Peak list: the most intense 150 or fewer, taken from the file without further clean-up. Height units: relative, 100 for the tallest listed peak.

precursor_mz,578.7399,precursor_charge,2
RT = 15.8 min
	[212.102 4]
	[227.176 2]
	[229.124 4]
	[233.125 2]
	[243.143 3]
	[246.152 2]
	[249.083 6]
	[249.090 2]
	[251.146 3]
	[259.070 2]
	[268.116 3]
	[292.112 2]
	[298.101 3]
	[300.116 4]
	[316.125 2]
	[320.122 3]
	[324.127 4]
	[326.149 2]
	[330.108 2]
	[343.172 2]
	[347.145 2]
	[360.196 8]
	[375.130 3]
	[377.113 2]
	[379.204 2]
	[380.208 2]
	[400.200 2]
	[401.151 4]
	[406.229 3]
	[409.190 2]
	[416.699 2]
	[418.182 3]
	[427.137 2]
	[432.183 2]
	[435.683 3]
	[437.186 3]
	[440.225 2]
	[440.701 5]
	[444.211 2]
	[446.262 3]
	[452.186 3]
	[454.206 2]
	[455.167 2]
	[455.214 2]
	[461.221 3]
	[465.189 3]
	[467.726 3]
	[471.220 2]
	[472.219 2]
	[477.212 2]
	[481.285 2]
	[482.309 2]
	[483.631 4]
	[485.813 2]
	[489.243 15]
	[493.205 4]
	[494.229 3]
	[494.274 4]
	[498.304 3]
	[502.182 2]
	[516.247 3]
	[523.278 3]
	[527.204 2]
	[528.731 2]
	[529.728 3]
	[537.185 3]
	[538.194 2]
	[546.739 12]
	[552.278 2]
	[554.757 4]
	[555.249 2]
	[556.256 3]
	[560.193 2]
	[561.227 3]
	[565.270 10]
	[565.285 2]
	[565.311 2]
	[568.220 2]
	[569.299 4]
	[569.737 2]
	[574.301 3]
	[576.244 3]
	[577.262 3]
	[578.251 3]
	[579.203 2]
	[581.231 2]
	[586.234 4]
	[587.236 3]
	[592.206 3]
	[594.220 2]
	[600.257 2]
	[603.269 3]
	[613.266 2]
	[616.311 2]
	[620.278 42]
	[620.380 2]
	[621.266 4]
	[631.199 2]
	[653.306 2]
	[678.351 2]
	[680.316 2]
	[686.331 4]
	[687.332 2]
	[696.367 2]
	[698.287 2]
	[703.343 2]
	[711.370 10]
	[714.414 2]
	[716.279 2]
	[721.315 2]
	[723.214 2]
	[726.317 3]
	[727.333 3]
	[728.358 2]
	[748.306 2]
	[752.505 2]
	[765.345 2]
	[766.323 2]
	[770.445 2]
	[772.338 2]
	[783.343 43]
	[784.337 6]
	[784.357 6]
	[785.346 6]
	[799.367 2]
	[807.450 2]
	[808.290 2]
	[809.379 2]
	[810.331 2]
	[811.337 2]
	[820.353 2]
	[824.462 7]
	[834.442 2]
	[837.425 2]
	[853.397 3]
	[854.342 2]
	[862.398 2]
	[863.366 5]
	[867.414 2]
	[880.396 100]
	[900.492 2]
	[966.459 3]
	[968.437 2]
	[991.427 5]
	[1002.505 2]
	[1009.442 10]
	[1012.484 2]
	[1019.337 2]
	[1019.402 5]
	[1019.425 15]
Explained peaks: [(246.15, "y2+"), (360.20, "y3+"), (489.24, "y4+"), (620.28, "y5+"), (783.34, "y6+"), (880.40, "y7+"), (440.70, "y7++"), (1009.44, "y8+"), (343.17, "y3-NH3+"), (471.22, "y4-H2O+"), (472.22, "y4-NH3+"), (765.35, "y6-H2O+"), (766.32, "y6-NH3+"), (862.40, "y7-H2O+"), (863.37, "y7-NH3+"), (432.18, "y7-NH3++"), (991.43, "y8-H2O+"), (259.07, "b2-H2O+"), (249.09, "a2+"), (546.74, "parent-CH4SO++"), (569.74, "parent-H2O++"), (375.13, "int. MEN"), (538.19, "int. YMEN")]
Peptide: M[Oxidation]EPYMENAR
How sure: confident
Chemical formula: C47H73N13O17S2; Mass error: -3.1 ppm; Matched intensity: 43%; Bond coverage: 7 of 8; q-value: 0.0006; From protein: Apolipoprotein A-I-like (LOC113049064, A0A6P6K3S7); Location: 238-246; Measured neutral mass: 1155.465 Da

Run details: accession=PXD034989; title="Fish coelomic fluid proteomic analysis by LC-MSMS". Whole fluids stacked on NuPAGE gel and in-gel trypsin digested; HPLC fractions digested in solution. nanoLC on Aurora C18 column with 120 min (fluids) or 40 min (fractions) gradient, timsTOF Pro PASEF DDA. Proteins were digested with trypsin. Data were collected on timsTOF Pro.